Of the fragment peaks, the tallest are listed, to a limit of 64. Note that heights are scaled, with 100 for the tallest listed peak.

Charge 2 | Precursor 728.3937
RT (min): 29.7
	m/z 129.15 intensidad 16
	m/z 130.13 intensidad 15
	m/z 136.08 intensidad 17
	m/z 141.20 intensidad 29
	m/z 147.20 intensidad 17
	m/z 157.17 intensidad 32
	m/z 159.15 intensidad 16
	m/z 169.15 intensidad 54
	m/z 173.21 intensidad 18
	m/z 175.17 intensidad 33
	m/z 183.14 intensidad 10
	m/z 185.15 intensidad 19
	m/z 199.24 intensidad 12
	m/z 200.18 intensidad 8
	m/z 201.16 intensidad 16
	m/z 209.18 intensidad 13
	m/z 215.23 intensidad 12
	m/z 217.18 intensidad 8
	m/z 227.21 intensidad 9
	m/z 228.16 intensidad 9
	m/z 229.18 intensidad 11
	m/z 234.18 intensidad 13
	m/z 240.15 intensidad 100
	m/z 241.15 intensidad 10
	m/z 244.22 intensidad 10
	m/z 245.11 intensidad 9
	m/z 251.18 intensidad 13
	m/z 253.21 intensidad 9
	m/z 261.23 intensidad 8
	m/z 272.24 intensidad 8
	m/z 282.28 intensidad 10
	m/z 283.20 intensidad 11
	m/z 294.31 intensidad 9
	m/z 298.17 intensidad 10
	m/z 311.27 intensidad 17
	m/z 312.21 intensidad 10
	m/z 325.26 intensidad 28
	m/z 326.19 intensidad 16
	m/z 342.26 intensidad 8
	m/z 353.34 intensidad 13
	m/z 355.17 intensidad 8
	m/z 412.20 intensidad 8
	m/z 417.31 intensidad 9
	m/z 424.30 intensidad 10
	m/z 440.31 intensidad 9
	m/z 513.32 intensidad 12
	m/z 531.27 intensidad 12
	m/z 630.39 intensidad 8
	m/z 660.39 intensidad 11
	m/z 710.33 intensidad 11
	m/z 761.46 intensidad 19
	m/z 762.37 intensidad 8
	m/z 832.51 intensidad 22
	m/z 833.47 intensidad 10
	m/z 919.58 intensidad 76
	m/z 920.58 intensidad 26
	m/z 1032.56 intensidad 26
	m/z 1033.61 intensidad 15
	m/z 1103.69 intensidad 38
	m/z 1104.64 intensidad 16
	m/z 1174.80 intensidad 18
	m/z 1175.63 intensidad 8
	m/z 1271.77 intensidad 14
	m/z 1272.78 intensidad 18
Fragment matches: 175.17 = y_1; 417.31 = y_3; 531.27 = y_4; 660.39 = y_5; 761.46 = y_6; 832.51 = y_7; 919.58 = y_8; 1032.56 = y_9; 1103.69 = y_10; 1174.80 = y_11; 1271.77 = y_12; 185.15 = b_2; 282.28 = b_3; 353.34 = b_4; 424.30 = b_5; 513.32 = y_4-H2O; 157.17 = a_2; 325.26 = a_4; 762.37 = y_6 isotope; 833.47 = y_7 isotope; 920.58 = y_8 isotope; 1033.61 = y_9 isotope; 1104.64 = y_10 isotope; 1175.63 = y_11 isotope
Candidates, best first: {"AIPAAISATENLER": 0.99}
Chemical formula: C62H106N18O22
Share of listed intensity explained: 44%
Cleavages seen: 11 of 13
Protein: Proteasomal ubiquitin receptor ADRM1 homolog (413299, A0A7M7TFG4)
Protein positions: 278-291
Taxon: Apis mellifera
Residues whose order the peaks leave open: A1-I2, L12-E13

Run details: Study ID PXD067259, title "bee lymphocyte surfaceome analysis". The sample under study is from Apis mellifera. Recorded for this sample: material: hemocytes; extract: cell-surface tryptic shaving peptides. Proteins were digested with trypsin. How were the spectra acquired? On Orbitrap Exploris 240, using HCD. Expect fragment mass errors of up to 0.5 m/z.